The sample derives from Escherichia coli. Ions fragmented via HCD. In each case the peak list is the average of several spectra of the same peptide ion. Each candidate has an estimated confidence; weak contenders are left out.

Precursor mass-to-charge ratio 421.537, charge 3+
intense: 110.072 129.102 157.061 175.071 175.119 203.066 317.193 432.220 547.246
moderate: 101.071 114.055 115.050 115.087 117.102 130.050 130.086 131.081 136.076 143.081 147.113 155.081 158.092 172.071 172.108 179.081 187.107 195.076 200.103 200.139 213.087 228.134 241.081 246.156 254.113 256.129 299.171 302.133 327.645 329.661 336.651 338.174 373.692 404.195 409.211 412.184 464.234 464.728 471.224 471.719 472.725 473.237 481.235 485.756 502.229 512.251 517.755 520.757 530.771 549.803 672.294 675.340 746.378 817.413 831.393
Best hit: SDVQ(+15.99)AAKDDAAR
Match probability: 99%
Elemental formula: C49H83N17O22; Matched intensity: 39%; Backbone bonds with an ion: 10 of 11; Species: Escherichia coli
Peak annotations: y1-NH3+ at 158.092, a2+ at 175.071, y1+ at 175.119, b2+ at 203.066, y2+ at 246.156, b3+ at 302.133, y3+ at 317.193, y6-NH3++ at 329.661, y6++ at 338.174, y7++ at 373.692, y8++ at 409.211, y4+ at 432.220, y9-NH3++ at 472.725, y9++ at 481.235, y10++ at 530.771, y5+ at 547.246, y6+ at 675.340, y7+ at 746.378, y8+ at 817.413